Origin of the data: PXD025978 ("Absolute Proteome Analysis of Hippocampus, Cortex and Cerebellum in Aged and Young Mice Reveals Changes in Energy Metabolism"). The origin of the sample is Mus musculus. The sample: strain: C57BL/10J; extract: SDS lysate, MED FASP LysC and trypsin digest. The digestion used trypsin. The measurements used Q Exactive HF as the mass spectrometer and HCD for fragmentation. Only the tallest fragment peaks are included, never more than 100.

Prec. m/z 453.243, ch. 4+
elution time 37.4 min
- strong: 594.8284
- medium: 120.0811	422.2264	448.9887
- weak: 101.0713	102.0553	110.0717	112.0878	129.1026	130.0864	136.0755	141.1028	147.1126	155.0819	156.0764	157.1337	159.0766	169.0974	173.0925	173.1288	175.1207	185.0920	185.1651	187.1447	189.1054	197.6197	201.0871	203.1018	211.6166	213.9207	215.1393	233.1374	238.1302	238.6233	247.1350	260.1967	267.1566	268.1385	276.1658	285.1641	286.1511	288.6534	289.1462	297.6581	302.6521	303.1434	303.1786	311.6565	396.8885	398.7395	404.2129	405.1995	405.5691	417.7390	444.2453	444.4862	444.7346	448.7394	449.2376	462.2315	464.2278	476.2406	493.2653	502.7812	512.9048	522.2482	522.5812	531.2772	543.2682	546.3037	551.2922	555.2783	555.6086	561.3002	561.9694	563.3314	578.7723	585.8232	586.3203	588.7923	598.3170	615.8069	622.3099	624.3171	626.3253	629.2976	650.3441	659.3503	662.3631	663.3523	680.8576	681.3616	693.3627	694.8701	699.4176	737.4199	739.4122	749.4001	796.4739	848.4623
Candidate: QRHAEPSRVGELFQR
ID confidence: 0.99
PTMs: none
Formula: C77H124N28O23
Share of listed intensity explained: 70%
Source protein: Alpha-internexin (Ina, P46660)
Species: Mus musculus
Measured neutral mass: 1808.943 Da
Labelled peaks: 594.83: y10(2+) | 422.23: b3 | 120.08: immonium F | 448.99: prec-NH3(4+) | 311.66: b5(2+) | 102.06: immonium E | 449.24: prec-NH3(4+) 13C | 110.07: immonium H | 211.62: b3(2+) | 448.74: prec-H2O(4+) | 396.89: y10(3+) | 247.14: b4(2+) | 546.30: y9(2+) | 303.14: b5-NH3(2+) | 659.35: y11(2+) | 302.65: b5-H2O(2+) | 694.87: y12(2+) | 586.32: y10-NH3(2+) | 175.12: y1 | 405.20: b3-NH3 | 624.32: b11(2+) | 101.07: a1 | 173.09: AE-CO internal | 563.33: y4 | 650.34: y11-H2O(2+) | 203.10: b3-NH3(2+) | 268.14: b2-NH3 | 622.31: b5 | 493.27: b4 | 285.16: b2 | 585.82: y10-H2O(2+) | 615.81: b11-NH3(2+) | 303.18: y2 | 626.33: PSRVGE internal | 201.09: AE internal | 476.24: b4-NH3 | 238.62: b4-NH3(2+) | 848.46: y7 | 238.13: b4-H2O(2+) | 749.40: y6 | 112.09: immonium R-NH3 | 185.09: PS internal | 404.21: b3-H2O | 531.28: b9(2+) | 561.30: y14(3+) | 286.15: y2-NH3 | 502.78: y8(2+) | 680.86: b12(2+) | 267.16: b2-H2O